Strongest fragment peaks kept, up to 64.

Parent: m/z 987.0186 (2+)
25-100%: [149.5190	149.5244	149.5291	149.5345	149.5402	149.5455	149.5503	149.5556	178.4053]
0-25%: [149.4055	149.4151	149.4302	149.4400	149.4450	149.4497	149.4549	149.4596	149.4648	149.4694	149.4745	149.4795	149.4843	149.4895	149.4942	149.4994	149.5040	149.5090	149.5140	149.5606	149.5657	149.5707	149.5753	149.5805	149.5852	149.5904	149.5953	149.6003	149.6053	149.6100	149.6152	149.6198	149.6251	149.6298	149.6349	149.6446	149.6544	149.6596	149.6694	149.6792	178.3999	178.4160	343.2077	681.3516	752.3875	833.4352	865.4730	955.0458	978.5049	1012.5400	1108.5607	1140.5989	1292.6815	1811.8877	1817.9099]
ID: [TMTpro]-NFDALFQPQQHPAR - tentative, 60%; alternatively something else - tentative, 40%
Ions assigned:
343.21 y3
681.35 b3
752.39 b4
833.44 y7
865.47 b5
978.50 precursor-NH3^2
1012.54 b6
1108.56 y9
1140.60 b7
1292.68 y11

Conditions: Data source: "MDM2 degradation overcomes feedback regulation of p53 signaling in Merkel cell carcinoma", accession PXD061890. The sample was sourced from Homo sapiens. The study tests whether degrading MDM2 (KTX-049, KT-253) activates p53 more potently than inhibiting it (DS-3032) in Merkel cell carcinoma. In this dataset, virus-positive MCC cell lines MKL-1 and WaGa were treated in triplicate with DMSO, KTX-049 or DS-3032 for 1 or 24 h. Their proteomes were profiled by TMT multiplexing, with each run being one fraction of a cell-line plex. Protein digestion was performed with trypsin. Instrument: Orbitrap Fusion Lumos; fragmentation: HCD.